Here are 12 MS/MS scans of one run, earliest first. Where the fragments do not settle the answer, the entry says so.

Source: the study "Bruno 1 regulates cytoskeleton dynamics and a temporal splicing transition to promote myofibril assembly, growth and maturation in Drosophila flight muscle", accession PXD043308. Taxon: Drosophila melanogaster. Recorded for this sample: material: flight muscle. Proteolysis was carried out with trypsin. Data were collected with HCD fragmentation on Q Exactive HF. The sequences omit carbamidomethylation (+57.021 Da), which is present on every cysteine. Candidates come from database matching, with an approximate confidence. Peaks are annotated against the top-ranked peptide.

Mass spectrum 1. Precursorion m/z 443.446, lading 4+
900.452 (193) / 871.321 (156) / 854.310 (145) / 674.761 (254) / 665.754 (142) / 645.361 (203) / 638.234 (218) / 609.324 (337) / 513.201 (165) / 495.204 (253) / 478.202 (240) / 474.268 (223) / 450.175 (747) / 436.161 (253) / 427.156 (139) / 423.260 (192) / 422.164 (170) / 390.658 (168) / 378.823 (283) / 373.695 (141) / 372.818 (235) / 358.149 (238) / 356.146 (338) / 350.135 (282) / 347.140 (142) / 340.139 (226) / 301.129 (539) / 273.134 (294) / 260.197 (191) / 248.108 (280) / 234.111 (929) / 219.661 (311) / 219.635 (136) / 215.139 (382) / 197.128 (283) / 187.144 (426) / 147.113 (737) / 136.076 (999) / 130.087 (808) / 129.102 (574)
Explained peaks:
y1 +K 147.113
y2 +I 260.197
y3 +Y 423.260
y5 +AD 609.324
y6++ +H 373.695
y8 +PG 900.452
b2 +HY 301.129
b3 +G 358.149
b4++ +H 248.108
b6++ +TD 356.146
b7 +C 871.321
b7++ 436.161
b9++ +PG 513.201
b12++ +HAD 674.761
b12+++ 450.175
y1-H2O 129.102
y1-NH3 130.087
b3-H2O 340.139
b6-H2O++ 347.140
b7-H2O++ 427.156
b12-H2O++ 665.754
a2 273.134
internal ADY 350.135
internal PGHAD 478.202
imm Y 136.076
Putative peptide: HYGHTDCPGHADYIK
ID confidence: very strong, 99%
Monoisotopic mass: 1769.7580 Da | Explained intensity: 66% | Order taken from the database: H1-Y2, T5-D6, P8-G9, A11-D12

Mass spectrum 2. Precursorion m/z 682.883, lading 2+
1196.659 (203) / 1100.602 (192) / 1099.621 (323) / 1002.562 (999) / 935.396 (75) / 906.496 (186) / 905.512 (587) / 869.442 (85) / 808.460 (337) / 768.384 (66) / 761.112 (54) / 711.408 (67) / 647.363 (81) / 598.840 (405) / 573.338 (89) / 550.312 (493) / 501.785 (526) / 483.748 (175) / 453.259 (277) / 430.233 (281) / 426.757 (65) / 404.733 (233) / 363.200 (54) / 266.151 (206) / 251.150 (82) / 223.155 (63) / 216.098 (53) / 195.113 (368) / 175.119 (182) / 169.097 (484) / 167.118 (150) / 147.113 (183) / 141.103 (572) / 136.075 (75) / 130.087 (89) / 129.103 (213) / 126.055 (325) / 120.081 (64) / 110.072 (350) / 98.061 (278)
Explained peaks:
y1 +K 147.113
y4 +PGE 430.233
y7 +PLA 711.408
y8 +P 808.460
y8++ 404.733
y9 +P 905.512
y9++ 453.259
y10 +P 1002.562
y10++ 501.785
y11 +P 1099.621
y11++ 550.312
y12 +P 1196.659
y12++ 598.840
y13++ +P 647.363
b2 +AP 169.097
b3 +P 266.151
b4 +P 363.200
y1-H2O 129.103
y1-NH3 130.087
a2 141.103
internal PP-CO 167.118
internal PP 195.113
internal PPPPLA 573.338
Putative peptide: APPPPPPPLAPGEK
ID confidence: very strong, 99%
Monoisotopic mass: 1363.7500 Da | Explained intensity: 75% | Order taken from the database: P8-A10, P11-E13

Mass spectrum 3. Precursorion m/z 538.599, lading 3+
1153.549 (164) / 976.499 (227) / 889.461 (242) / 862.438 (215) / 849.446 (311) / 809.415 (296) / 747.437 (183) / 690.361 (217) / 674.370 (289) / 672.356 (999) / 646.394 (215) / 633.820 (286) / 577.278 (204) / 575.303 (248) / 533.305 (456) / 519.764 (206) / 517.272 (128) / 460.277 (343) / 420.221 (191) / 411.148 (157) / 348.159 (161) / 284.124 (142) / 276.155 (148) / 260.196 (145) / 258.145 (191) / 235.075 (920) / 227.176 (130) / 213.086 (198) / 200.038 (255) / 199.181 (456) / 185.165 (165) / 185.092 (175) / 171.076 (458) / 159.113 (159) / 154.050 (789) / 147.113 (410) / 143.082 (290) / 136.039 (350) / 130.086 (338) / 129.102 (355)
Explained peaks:
y1 +K 147.113
y2 +E 276.155
y4 +AL 460.277
y5 +D 575.303
y6 +P 672.356
y7 +H 809.415
y9++ +TQ 519.764
y10 +D 1153.549
y10++ 577.278
y11++ +L 633.820
y12++ +I 690.361
b2 +SM(+15.99) 235.075
b3 +I 348.159
y1-H2O 129.102
y1-NH3 130.086
y2-H2O 258.145
b2-CH4SO 171.076
internal PD-CO 185.092
internal IL-CO 199.181
internal PD 213.086
internal IL 227.176
internal PDA 284.124
Putative peptide: SM(+15.99)ILDTQHPDALEK
ID confidence: very strong, 99%
Monoisotopic mass: 1612.7767 Da | Explained intensity: 60% | Order taken from the database: S1-M2, T6-Q7, A11-L12

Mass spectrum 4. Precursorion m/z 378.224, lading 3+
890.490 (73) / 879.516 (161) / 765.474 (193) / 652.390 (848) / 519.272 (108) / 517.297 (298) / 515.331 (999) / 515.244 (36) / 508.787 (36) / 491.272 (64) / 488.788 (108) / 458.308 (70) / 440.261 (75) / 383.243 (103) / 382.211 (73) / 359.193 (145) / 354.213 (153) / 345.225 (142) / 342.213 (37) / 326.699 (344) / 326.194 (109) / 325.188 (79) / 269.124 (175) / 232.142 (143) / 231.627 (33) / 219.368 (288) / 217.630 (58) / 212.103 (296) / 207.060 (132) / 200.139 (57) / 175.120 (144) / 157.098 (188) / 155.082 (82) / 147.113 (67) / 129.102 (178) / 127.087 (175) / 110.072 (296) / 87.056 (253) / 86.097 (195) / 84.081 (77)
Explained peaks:
y1 +R 175.120
y2 +G 232.142
y3 +I 345.225
y4 +L 458.308
y5 +G 515.331
y6 +H 652.390
y6++ 326.699
y7 +L 765.474
y7++ 383.243
y8 +N 879.516
y8++ 440.261
y9++ +P 488.788
y9+++ 326.194
y10++ +G 517.297
b2 +VG 157.098
y10-NH3++ 508.787
a2 129.102
internal GP-CO 127.087
internal GP 155.082
internal PN 212.103
internal GPN 269.124
internal PNL 325.188
internal GPNL 382.211
internal PNLHG 519.272
imm L/I 86.097
imm N 87.056
imm H 110.072
Putative peptide: VGPNLHGLIGR
ID confidence: very strong, 99%
Monoisotopic mass: 1131.6513 Da | Explained intensity: 83% | Order taken from the database: none

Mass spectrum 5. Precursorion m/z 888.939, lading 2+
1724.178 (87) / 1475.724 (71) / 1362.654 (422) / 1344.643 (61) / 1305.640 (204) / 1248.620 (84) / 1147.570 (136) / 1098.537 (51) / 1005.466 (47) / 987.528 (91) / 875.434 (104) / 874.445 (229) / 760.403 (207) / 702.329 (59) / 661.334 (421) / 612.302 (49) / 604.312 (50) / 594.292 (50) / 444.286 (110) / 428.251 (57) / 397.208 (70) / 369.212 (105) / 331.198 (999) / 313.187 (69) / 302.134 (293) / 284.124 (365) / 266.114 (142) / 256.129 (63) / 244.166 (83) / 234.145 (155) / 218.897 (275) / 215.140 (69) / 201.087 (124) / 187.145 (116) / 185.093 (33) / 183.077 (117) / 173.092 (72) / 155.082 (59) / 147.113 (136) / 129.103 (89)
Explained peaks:
y1 +K 147.113
y2 +S 234.145
y3 +P 331.198
y4 +I 444.286
y5 +C 604.312
y6 +G 661.334
y7 +V 760.403
y8 +N 874.445
y9 +L 987.528
y10 +C 1147.570
y11 +T 1248.620
y12 +G 1305.640
y13 +G 1362.654
y14 +L 1475.724
b2 +EA 201.087
b3 +T 302.134
y1-H2O 129.103
y3-H2O 313.187
y13-H2O 1344.643
b2-H2O 183.077
b3-H2O 284.124
b4-H2O 397.208
b7-H2O 612.302
b11-H2O 1098.537
a2 173.092
internal PS 185.093
internal TL-CO 187.145
internal TL 215.140
Putative peptide: EATLGGTCLNVGCIPSK
ID confidence: very strong, 99%
Monoisotopic mass: 1775.8546 Da | Explained intensity: 81% | Order taken from the database: E1-A2

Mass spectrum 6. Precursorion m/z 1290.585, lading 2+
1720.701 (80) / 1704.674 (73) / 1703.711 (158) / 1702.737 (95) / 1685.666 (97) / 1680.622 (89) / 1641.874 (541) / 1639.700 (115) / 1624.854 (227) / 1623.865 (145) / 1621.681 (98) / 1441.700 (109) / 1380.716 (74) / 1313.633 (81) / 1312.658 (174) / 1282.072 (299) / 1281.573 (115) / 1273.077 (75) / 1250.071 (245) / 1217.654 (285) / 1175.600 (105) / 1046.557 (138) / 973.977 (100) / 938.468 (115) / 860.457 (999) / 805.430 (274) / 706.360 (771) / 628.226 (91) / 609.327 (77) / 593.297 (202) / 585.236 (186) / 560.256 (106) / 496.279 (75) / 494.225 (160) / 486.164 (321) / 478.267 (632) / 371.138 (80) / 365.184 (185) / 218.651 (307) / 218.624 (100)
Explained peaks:
y3 +SMK 365.184
y4 +E 494.225
y5 +V 593.297
y8 +PGI 860.457
y10 +SV 1046.557
y11 +E 1175.600
y12 +H 1312.658
y13 +E 1441.700
b15 1720.701
b6-NH3 628.226
precursor-H2O++ 1281.573
precursor-NH3++ 1282.072
internal PGIVE 496.279
Putative peptide: QNTDGEYAM(+15.99)LEHESVPGIVESMK
ID confidence: strong, 90%
Monoisotopic mass: 2579.1520 Da | Explained intensity: 33% | Order taken from the database: Q1-L10, S14-V15, P16-I18, S21-K23

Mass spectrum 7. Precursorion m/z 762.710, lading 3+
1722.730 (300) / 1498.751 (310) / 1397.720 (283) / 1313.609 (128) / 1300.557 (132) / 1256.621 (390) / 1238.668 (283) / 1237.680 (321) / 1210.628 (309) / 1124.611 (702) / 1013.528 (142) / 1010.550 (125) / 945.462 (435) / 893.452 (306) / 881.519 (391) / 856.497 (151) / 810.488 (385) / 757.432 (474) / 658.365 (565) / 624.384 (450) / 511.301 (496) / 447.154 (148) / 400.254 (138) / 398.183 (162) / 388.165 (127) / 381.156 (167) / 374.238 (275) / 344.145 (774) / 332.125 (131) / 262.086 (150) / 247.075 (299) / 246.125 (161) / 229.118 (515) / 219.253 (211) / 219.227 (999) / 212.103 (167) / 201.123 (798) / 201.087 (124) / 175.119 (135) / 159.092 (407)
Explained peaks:
y3 +NIK 374.238
y4 +H 511.301
y5 +L 624.384
y7 +SV 810.488
y8 +A 881.519
y9 +E 1010.550
y10 +N 1124.611
y11 +L 1237.680
y12 +C 1397.720
y13 +T 1498.751
b2 +VE 229.118
b3 +D 344.145
a2 201.123
internal AE 201.087
internal DM 247.075
internal TC 262.086
internal MAE 332.125
internal CLN 388.165
internal EDMA 447.154
Putative peptide: VEDMAELTCLNEASVLHNIK
ID confidence: very strong, 99%
Monoisotopic mass: 2285.1032 Da | Explained intensity: 52% | Order taken from the database: V1-E2, M4-L7, S14-V15, N18-K20

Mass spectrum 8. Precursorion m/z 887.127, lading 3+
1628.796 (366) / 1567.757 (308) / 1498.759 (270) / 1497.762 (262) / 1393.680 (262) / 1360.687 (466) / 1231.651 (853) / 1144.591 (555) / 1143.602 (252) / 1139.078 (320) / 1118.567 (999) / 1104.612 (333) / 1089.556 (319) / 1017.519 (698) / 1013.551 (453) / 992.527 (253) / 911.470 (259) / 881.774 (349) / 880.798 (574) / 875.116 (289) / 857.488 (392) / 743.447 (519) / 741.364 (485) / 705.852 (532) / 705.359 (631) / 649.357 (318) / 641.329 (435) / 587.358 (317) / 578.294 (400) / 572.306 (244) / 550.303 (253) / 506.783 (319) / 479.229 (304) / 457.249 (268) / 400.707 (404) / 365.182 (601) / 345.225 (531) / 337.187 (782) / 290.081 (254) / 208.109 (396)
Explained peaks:
y3 +GIR 345.225
y5 +LE 587.358
y7 +GV 743.447
y8 +N 857.488
y9 +C 1017.519
y10 +T 1118.567
y11 +L 1231.651
b2-H2O 208.109
b4-NH3 365.182
b6-H2O 578.294
b13-H2O++ 705.852
Putative peptide: QPGVVDAHLVM(+15.99)HQLTCNGVLEGIR
ID confidence: strong, 90%
Monoisotopic mass: 2658.3370 Da | Explained intensity: 37% | Order taken from the database: Q1-Q13, G18-V19, L20-E21, G22-R24

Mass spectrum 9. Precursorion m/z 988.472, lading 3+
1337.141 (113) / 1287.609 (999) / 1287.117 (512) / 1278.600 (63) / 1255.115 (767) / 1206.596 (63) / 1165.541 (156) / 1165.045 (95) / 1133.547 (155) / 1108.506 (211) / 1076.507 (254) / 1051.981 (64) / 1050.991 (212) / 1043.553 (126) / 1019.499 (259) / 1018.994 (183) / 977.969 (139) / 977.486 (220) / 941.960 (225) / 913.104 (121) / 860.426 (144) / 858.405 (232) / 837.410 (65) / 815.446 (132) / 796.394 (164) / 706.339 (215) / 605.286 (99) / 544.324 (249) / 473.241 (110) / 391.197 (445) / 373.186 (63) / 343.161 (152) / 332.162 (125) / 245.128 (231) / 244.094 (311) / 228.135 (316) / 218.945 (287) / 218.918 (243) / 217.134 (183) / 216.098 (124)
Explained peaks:
y5 544.324
y7 +RD 815.446
y9 +ID 1043.553
y15++ 796.394
y16++ +Q 860.426
y17++ +Y 941.960
y18++ +A 977.486
y19++ +M(+15.99) 1050.991
y20++ +D 1108.506
y21++ +I 1165.045
y23++ +PF 1287.117
y23+++ 858.405
b2 +NL 228.135
b3 +Y 391.197
y19-CH4SO++ 1018.994
y20-CH4SO++ 1076.507
y23-CH4SO++ 1255.115
y23-NH3++ 1278.600
b3-H2O 373.186
internal PFID 473.241
y19-CH4SO++ 13C 1019.499
y21++ 13C 1165.541
y23++ 13C 1287.609
Putative peptide: NLYPFIDM(+15.99)AYQGFATGDIDRDAQAVR
ID confidence: strong, 90%
Monoisotopic mass: 2962.3920 Da | Explained intensity: 70% | Order taken from the database: N1-L2, P4-F5, G12-D17, I18-D19, R20-D21, A22-R26

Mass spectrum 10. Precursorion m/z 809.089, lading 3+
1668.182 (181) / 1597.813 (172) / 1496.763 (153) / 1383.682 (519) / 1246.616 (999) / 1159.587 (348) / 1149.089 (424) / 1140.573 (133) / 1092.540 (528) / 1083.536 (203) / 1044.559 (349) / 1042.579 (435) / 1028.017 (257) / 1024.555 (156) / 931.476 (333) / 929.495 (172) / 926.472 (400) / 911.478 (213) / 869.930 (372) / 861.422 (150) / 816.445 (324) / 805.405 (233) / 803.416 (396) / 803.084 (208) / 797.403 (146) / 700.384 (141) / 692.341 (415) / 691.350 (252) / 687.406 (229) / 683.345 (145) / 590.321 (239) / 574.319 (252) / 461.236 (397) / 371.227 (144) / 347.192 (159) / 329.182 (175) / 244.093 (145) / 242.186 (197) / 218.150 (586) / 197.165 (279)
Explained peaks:
y2 +AK 218.150
y3 +E 347.192
y4 +N 461.236
y5 +L 574.319
y6 +L 687.406
y7 +E 816.445
y8 +D 931.476
y9 +L 1044.559
y10 +D 1159.587
y11 +S 1246.616
y12 +H 1383.682
y12++ 692.341
y13 +L 1496.763
y14 +T 1597.813
y18++ 1028.017
y19++ +E 1092.540
y20++ +L 1149.089
b2 +KL 242.186
b3 +E 371.227
b6 +SEL 700.384
b8 +QT 929.495
b9 +L 1042.579
b10++ +H 590.321
b12++ +SD 691.350
b14++ +LD 805.405
b15++ +E 869.930
b16++ +L 926.472
y3-H2O 329.182
y12-H2O++ 683.345
y19-H2O++ 1083.536
y20-NH3++ 1140.573
b8-H2O 911.478
b15-NH3++ 861.422
precursor-H2O+++ 803.084
precursor-NH3+++ 803.416
internal NE 244.093
Putative peptide: KLESELQTLHSDLDELLNEAK
ID confidence: very strong, 99%
Monoisotopic mass: 2424.2384 Da | Explained intensity: 93% | Order taken from the database: S4-L6, A20-K21

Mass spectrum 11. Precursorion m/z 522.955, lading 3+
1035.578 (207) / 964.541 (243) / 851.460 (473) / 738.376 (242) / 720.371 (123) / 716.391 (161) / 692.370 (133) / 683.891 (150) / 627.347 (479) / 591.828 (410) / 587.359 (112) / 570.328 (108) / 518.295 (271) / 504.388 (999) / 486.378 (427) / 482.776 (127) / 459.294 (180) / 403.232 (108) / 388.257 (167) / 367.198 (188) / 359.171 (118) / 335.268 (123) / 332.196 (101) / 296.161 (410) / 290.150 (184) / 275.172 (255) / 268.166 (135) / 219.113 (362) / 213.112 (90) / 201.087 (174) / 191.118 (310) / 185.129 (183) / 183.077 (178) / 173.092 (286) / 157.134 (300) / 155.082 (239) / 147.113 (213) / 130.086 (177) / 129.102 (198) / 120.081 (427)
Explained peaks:
y1 +K 147.113
y6 738.376
y7 +I 851.460
y8 +L 964.541
y8++ 482.776
b5 716.391
y1-H2O 129.102
y1-NH3 130.086
y6-H2O 720.371
Putative peptide: M(+15.99)WRLLIYELDAK
ID confidence: very weak, 30%
Competing matches: other (moderate, 70%)

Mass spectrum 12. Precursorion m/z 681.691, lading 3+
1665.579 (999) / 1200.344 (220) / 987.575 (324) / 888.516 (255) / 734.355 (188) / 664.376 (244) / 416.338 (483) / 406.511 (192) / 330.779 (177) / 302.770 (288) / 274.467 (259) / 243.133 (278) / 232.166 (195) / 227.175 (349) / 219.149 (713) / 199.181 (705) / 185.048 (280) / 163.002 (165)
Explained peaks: none
Putative peptide: no reliable match